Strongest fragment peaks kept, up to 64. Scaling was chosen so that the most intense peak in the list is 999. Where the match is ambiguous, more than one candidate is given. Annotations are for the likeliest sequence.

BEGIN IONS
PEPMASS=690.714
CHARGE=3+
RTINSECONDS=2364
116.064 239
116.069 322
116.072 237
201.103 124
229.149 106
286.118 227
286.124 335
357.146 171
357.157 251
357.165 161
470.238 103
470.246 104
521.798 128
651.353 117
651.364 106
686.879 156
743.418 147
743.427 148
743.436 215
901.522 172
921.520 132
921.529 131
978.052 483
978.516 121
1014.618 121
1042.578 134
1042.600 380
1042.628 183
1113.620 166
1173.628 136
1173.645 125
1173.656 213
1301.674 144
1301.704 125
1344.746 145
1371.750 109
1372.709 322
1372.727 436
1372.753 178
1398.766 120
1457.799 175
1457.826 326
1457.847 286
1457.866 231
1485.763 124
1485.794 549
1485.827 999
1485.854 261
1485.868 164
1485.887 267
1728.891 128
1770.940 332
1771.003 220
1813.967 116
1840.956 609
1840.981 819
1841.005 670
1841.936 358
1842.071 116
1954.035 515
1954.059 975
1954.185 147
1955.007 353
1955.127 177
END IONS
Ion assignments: 116.072 -> y1 | 229.149 -> y2 | 286.124 -> PMG internal | 357.165 -> PMGA internal | 470.246 -> PMGAL internal | 521.798 -> b9²⁺ | 651.353 -> b11²⁺ | 686.879 -> b12²⁺ | 743.418 -> b13²⁺ | 921.520 -> b17²⁺ | 978.052 -> b18²⁺ | 1042.600 -> b9 | 1173.628 -> b10 | 1301.704 -> b11 | 1344.746 -> a12 | 1372.727 -> b12 | 1457.826 -> a13 | 1485.794 -> b13 | 1770.940 -> b16 | 1813.967 -> a17 | 1841.936 -> b17 | 1955.007 -> b18
Proposed sequence: KMRMATPLLMQALPMGALP
How sure: probable, 90%
Lower-ranked matches: none
Chemical formula: C91H160N24O22S4; Calculated monoisotopic mass: 2069.1022 Da; Backbone bonds with an ion: 8 of 18; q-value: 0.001; Organism: Homo sapiens

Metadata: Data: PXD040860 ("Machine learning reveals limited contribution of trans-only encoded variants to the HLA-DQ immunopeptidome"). Sample origin: Homo sapiens. The sample: run type: fraction series; strain: IHW09023; material: HLA-homozygous B lymphoblastoid cells; medium: RPMI with 15% fetal bovine serum and sodium pyruvate; extract: HLA-DQ-bound peptides (SPVL3 antibody affinity eluate); fraction: RP-HPLC fraction 27. Protease: none. The instrument was TripleTOF 5600.